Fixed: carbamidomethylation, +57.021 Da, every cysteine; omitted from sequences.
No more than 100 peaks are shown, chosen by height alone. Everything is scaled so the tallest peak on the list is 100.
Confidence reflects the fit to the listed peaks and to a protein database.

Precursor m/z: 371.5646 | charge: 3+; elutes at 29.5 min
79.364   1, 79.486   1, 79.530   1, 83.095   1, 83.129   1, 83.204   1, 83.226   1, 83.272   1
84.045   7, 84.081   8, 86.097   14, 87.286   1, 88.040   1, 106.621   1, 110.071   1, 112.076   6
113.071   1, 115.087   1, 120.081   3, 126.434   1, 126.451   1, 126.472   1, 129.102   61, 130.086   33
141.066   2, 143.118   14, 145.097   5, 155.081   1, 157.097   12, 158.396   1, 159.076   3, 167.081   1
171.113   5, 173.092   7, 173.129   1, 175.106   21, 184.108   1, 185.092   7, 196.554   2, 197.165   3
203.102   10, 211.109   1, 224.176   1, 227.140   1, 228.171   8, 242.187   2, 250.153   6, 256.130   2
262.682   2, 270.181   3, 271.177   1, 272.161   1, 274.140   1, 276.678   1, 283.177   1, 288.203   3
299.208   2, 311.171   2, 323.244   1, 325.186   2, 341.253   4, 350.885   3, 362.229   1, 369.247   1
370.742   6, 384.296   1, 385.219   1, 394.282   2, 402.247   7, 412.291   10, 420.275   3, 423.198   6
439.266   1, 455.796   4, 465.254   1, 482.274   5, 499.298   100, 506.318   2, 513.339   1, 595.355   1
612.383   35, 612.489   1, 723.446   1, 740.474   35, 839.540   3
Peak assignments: immonium K-NH3 (84.081), immonium L/I (86.097), int AV-CO (143.118), int TA-CO (145.097), int TA-H2O (155.081), int AV (171.113), int TA (173.092), a2 (175.106), b2-H2O (185.092), b2 (203.102), int VK (228.171), int KI (242.187), y4^2+ (250.153), b3-H2O (256.130), y2-NH3 (271.177), int TAV (272.161), b3 (274.140), y2 (288.203), int AVK (299.208), int IPN (325.186), int VKI (341.253), y6-NH3^2+ (362.229), y3-NH3 (385.219), y3 (402.247), int AVKI (412.291), y7^2+ (420.275), y8^2+ (455.796), y4-NH3 (482.274), y4 (499.298), y9^2+ (506.318), y5-NH3 (595.355), y5 (612.383), y6-NH3 (723.446), y6 (740.474), y7 (839.540)
Leading candidate: TTAVKIPNIR (0.99)
PTMs: none | Precursor mass error: +0.6 ppm | Explained intensity: 65% | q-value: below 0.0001 | Organism: Sordaria macrospora | Precursor neutral mass: 1111.672 Da

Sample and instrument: Sample: Sordaria macrospora. Experimental condition: strain: R19027 (wild type); genotype: wild type; genome: PRJNA391581; material: mycelium; time: 7 days; medium: BMM liquid medium; method: trypsin digestion, pH 8. The peptides result from digestion with trypsin.